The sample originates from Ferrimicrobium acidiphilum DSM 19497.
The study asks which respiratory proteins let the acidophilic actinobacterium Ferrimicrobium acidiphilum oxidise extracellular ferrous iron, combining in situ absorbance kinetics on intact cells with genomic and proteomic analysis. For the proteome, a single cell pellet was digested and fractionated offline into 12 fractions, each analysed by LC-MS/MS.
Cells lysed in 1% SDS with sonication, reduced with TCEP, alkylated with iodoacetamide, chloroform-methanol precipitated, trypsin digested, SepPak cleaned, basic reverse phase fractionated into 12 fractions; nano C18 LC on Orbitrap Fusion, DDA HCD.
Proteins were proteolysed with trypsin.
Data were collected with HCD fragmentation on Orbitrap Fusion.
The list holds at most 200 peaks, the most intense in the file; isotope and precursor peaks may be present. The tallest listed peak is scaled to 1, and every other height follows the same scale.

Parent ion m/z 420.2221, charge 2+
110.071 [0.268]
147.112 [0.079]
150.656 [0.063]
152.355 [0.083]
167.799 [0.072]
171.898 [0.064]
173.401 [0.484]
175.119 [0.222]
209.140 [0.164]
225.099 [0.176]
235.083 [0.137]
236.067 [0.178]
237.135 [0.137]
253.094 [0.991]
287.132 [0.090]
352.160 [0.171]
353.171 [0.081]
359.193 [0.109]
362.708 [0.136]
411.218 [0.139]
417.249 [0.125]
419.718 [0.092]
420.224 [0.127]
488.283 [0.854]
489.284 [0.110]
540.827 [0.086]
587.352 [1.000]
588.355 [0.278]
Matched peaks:
m/z 175.119: y1
m/z 417.249: y3
m/z 488.283: y4
m/z 587.352: y5
m/z 362.708: y6^2
m/z 253.094: b2
m/z 352.160: b3
m/z 287.132: y2-NH3
m/z 235.083: b2-H2O
m/z 225.099: a2
m/z 411.218: parent-H2O^2
m/z 420.224: parent^2
m/z 209.140: internal-HV-CO
m/z 237.135: internal-HV
m/z 110.071: immonium H
m/z 489.284: y4 isotope
m/z 588.355: y5 isotope
Assignment: DHVAIER
Probability: 99%
Modified residues: none
Elemental formula: C35H58N12O12
Precursor error: -0.1 ppm
Share of listed intensity explained: 79%
Bonds covered: 5 of 6
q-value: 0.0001
Observed mass: 838.430 Da
Order taken from the database: I5-E6